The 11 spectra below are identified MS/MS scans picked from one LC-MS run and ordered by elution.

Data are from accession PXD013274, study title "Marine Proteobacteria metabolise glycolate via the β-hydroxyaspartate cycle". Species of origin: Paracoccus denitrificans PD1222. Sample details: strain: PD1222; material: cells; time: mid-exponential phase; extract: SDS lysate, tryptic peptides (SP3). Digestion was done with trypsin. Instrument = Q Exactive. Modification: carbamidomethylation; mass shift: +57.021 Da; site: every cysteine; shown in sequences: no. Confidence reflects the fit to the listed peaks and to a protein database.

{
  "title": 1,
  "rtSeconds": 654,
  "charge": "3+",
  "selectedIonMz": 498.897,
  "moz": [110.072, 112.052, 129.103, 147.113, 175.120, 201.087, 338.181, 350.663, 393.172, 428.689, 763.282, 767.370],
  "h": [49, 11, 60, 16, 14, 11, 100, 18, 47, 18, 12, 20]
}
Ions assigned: immonium H = 110.072; y1+ = 175.120; y2+ = 338.181; b7++ = 393.172; b8++ = 428.689; y7+ = 767.370
Plausible peptides:
#1 RMESSHGAVSDYR, 90%

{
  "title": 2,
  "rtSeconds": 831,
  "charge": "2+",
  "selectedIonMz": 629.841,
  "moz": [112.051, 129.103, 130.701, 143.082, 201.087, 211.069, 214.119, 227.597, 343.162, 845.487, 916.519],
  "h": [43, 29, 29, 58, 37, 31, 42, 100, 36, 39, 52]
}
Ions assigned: y1-H2O+ = 129.103; b2+ = 143.082; int AE = 201.087; b3+ = 214.119; b4+ = 343.162; y8+ = 845.487; y9+ = 916.519
Plausible peptides:
#1 AAAEAAAVRAETK, 90%

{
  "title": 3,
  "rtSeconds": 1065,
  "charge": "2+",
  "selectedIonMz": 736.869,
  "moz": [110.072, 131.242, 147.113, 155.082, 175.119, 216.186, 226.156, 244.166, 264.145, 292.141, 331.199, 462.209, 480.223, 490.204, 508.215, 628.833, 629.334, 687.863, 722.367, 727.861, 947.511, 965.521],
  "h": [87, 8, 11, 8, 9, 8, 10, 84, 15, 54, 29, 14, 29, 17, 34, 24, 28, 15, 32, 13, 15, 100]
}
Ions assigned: immonium H = 110.072; y1+ = 147.113; int PG = 155.082; y2-H2O+ = 226.156; y2+ = 244.166; int PGH = 292.141; y3+ = 331.199; a5+ = 480.223; b5-H2O+ = 490.204; b5+ = 508.215; y12++ = 628.833; y12++ isotope = 629.334; prec-H2O++ = 727.861; y9-H2O+ = 947.511; y9+ = 965.521
Plausible peptides:
#1 DTPGHPMVVAHSPK, 90%

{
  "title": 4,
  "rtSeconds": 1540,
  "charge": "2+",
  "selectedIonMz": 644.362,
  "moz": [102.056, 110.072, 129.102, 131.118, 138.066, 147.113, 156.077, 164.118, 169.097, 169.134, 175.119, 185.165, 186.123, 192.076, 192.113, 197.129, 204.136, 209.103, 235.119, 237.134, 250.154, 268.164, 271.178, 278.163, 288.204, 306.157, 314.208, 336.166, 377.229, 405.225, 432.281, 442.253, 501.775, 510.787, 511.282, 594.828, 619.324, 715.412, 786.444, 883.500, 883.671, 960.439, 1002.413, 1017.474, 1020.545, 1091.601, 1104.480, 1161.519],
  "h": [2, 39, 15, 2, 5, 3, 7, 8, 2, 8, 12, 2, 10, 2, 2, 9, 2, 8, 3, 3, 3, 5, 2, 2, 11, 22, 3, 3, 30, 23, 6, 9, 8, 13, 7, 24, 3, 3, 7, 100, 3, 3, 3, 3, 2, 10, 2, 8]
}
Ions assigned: immonium E = 102.056; immonium H = 110.072; int PA = 169.097; a2+ = 169.134; y1+ = 175.119; b2+ = 197.129; int AH = 209.103; int HP = 235.119; b3-H2O+ = 250.154; b3+ = 268.164; y2-NH3+ = 271.178; y2+ = 288.204; int PAH = 306.157; a4+ = 377.229; b4+ = 405.225; y8++ = 442.253; y9-H2O++ = 501.775; y9++ = 510.787; y11++ = 594.828; y6+ = 715.412; y7+ = 786.444; y8+ = 883.500; y9+ = 1020.545; y10+ = 1091.601
Plausible peptides:
#1 VPAHPAAQEVLR, 99%

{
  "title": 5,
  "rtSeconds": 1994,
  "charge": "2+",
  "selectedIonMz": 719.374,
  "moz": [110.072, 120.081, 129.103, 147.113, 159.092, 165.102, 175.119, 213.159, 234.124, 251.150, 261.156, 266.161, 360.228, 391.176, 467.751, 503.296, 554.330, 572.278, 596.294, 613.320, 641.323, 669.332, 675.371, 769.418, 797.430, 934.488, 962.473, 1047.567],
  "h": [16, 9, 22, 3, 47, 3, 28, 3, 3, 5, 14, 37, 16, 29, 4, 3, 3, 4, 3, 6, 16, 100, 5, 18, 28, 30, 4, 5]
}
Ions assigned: immonium H = 110.072; immonium F = 120.081; immonium W = 159.092; y1+ = 175.119; int IH = 251.150; int HK = 266.161; b3+ = 391.176; y8++ = 467.751; y5+ = 572.278; b5+ = 641.323; y6+ = 669.332; b6+ = 769.418; y7+ = 797.430; y8+ = 934.488; y9+ = 1047.567
Plausible peptides:
#1 GFWIHKPGPQDR, 99%

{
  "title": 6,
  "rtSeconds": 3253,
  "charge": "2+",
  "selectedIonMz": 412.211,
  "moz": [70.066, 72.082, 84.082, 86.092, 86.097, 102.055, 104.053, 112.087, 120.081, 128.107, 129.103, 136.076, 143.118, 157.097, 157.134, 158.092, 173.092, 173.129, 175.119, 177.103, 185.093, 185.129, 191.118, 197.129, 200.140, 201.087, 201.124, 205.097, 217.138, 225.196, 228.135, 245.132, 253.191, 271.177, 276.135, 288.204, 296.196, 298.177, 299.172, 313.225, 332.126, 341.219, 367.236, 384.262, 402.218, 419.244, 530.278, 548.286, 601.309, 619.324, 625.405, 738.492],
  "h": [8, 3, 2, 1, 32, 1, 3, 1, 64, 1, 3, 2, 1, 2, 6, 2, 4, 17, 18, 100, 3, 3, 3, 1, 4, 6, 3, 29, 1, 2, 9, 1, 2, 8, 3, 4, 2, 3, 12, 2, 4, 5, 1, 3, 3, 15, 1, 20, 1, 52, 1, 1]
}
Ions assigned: immonium L/I = 86.097; immonium E = 102.055; immonium M = 104.053; immonium R-NH3 = 112.087; immonium F = 120.081; y1-NH3+ = 158.092; int AE-CO = 173.092; y1+ = 175.119; a2+ = 177.103; int AE = 201.087; b2+ = 205.097; int ML-CO = 217.138; int ML = 245.132; y2-NH3+ = 271.177; b3+ = 276.135; y2+ = 288.204; int AEM = 332.126; y3-NH3+ = 402.218; y3+ = 419.244; y4-H2O+ = 530.278; y4+ = 548.286; y5-H2O+ = 601.309; y5+ = 619.324
Plausible peptides:
#1 GFAEMLR, 99%

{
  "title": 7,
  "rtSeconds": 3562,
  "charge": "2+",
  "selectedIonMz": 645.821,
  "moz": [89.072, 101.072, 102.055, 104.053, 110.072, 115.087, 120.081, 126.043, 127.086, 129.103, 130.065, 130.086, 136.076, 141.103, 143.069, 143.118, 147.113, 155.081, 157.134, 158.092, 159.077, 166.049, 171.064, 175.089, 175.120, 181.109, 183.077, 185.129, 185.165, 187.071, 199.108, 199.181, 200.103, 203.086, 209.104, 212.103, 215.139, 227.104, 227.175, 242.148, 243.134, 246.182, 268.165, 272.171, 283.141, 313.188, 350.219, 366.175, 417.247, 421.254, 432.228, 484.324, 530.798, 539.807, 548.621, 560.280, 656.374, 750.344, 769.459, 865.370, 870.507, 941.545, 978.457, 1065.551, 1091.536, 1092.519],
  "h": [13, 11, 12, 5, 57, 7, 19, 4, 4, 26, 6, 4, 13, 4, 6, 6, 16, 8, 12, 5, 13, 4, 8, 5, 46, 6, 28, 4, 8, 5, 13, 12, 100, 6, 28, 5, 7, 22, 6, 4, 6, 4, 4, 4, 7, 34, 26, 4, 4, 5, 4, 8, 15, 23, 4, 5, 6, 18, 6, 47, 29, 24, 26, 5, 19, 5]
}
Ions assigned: immonium Q = 101.072; immonium E = 102.055; immonium M = 104.053; y1-NH3+ = 158.092; y1+ = 175.120; b2-NH3+ = 183.077; b2+ = 200.103; b3+ = 313.188; y3+ = 417.247; y6+ = 750.344; y7+ = 865.370; y8+ = 978.457; y9+ = 1091.536
Plausible peptides:
#1 AQLLDSMDIER, 99%

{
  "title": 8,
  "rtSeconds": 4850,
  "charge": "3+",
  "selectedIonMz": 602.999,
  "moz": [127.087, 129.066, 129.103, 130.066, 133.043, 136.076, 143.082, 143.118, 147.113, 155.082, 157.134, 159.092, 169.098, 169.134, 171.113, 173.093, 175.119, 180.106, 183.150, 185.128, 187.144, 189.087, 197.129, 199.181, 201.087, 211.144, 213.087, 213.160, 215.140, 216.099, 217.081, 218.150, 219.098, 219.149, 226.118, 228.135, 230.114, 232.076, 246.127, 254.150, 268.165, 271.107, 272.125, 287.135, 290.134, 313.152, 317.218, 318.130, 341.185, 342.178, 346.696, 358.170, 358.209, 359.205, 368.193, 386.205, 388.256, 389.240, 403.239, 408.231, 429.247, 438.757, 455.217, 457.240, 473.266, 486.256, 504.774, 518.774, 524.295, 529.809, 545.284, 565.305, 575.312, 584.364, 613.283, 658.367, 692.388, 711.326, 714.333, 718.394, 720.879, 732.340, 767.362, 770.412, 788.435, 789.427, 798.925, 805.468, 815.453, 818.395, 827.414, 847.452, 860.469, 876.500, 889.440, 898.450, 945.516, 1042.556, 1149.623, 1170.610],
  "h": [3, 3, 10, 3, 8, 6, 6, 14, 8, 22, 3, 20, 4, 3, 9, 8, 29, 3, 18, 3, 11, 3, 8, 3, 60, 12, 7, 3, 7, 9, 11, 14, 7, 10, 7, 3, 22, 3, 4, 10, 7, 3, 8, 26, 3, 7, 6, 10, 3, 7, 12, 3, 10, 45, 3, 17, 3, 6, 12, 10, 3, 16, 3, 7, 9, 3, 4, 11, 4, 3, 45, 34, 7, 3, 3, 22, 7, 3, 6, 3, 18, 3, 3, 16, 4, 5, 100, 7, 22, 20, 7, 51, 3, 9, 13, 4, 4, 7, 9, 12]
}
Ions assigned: int PG-CO = 127.087; immonium C(cam) = 133.043; int PG = 155.082; int AI-CO = 157.134; immonium W = 159.092; int PA = 169.098; y1+ = 175.119; y3++ = 180.106; a2+ = 183.150; int AI = 185.128; b2+ = 211.144; int AC = 232.076; int PGV = 254.150; b3+ = 268.165; y3-NH3+ = 342.178; y3+ = 359.205; int PGVN = 368.193; b8++ = 403.239; int PGVNR = 524.295; y4+ = 545.284; y15+++ = 565.305; b11++ = 575.312; y5+ = 658.367; y12++ = 720.879; y13++ = 770.412; b8-NH3+ = 788.435; y14++ = 798.925; b8+ = 805.468; y6+ = 818.395; y15++ = 847.452; y7+ = 889.440; b11+ = 1149.623; y10+ = 1170.610
Plausible peptides:
#1 LPGVNRPAIACLWPSR, 99%

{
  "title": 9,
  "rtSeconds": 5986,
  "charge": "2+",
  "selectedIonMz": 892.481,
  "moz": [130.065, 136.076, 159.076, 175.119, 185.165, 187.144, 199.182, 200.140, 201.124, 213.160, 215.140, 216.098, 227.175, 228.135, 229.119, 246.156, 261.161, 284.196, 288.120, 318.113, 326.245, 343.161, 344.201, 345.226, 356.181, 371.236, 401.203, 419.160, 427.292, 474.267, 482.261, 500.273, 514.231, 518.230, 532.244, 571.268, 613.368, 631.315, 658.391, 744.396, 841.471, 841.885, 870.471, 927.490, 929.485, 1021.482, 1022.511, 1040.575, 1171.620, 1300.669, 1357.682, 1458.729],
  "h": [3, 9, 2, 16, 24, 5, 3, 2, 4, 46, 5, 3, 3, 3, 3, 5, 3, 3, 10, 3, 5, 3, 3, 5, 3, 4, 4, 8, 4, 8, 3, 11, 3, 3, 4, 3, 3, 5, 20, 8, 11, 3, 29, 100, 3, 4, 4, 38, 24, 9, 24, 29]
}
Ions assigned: int TG = 159.076; y1+ = 175.119; a2+ = 185.165; int IT-CO = 187.144; int LI-CO = 199.182; int EV-CO = 201.124; b2+ = 213.160; int IT = 215.140; int LI = 227.175; int EV = 229.119; y2+ = 246.156; int TGE = 288.120; int GEM = 318.113; b3+ = 326.245; y3+ = 345.226; int ITGE = 401.203; int TGEM = 419.160; b4+ = 427.292; y4+ = 474.267; y6+ = 658.391; b7+ = 744.396; y8+ = 870.471; y9+ = 927.490; y10+ = 1040.575; y11+ = 1171.620; y12+ = 1300.669; y13+ = 1357.682; y14+ = 1458.729
Plausible peptides:
#1 VLITGEMLGPDALEVAR, 99%

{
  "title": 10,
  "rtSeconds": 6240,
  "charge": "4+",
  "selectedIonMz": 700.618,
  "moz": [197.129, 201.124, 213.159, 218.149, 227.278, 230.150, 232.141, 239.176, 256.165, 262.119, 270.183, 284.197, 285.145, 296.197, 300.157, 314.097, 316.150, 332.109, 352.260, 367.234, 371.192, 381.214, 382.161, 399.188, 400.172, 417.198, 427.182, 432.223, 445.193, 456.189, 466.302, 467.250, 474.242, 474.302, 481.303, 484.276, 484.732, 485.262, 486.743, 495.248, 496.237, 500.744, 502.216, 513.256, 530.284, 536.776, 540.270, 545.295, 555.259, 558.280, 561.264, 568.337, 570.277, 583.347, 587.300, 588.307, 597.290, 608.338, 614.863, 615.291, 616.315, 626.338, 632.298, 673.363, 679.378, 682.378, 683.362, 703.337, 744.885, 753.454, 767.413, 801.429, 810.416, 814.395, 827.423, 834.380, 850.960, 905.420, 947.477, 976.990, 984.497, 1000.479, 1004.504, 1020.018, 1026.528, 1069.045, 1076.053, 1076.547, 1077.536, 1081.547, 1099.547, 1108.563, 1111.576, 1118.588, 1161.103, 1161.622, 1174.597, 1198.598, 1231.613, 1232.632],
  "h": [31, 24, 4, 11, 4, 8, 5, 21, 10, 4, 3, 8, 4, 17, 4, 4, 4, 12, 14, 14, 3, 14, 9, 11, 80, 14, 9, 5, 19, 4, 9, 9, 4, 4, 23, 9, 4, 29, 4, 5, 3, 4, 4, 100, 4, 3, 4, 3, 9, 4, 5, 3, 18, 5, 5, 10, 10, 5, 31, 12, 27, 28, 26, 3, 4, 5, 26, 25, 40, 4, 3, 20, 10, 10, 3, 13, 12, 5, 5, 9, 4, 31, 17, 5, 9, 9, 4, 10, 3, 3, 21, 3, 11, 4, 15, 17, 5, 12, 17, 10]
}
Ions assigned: b2+ = 201.124; y2+ = 218.149; b3+ = 316.150; y3+ = 381.214; b4-H2O+ = 399.188; b4+ = 417.198; int PGDW = 456.189; y8++ = 474.242; b9++ = 500.744; b5+ = 545.295; int PGDWV = 555.259; y5+ = 608.338; y12++ = 616.315; y6+ = 679.378; y15++ = 744.885; y16++ = 801.429; y7+ = 810.416; b8+ = 814.395; y17++ = 850.960; y8+ = 947.477; b9+ = 1000.479; y9+ = 1004.504; b10-H2O+ = 1081.547; b10+ = 1099.547; y11+ = 1174.597; b11+ = 1198.598; y12+ = 1231.613
Plausible peptides:
#1 VTDTKPGDWVVISGIGGLGHMAVQYAK, 99%
Probably co-isolated: IAEAVVAVEEDAAMAAEAEGR (3+), giving y2+ = 232.141; y4+ = 432.223; b5+ = 484.276; y5+ = 561.264; b6+ = 583.347; y6+ = 632.298; y7+ = 703.337; b8+ = 753.454; y8+ = 834.380; y9+ = 905.420

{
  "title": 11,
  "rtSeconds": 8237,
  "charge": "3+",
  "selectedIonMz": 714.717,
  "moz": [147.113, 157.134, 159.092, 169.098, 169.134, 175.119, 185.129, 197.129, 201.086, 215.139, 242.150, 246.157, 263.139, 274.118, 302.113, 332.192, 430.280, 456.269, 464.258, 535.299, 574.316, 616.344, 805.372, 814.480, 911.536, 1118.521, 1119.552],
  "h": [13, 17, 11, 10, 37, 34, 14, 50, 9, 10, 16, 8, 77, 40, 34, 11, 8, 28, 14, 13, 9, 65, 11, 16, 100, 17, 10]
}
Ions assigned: int LA-CO = 157.134; int PV-CO = 169.134; y1+ = 175.119; int LA = 185.129; int PV = 197.129; int EA = 201.086; b3+ = 242.150; y2+ = 246.157; y4+ = 430.280; y9++ = 456.269; y6+ = 616.344; b8+ = 805.372; y8+ = 814.480; y9+ = 911.536; b11+ = 1118.521
Plausible peptides:
#1 AGLFTEADLAELPVVGEALAR, 90%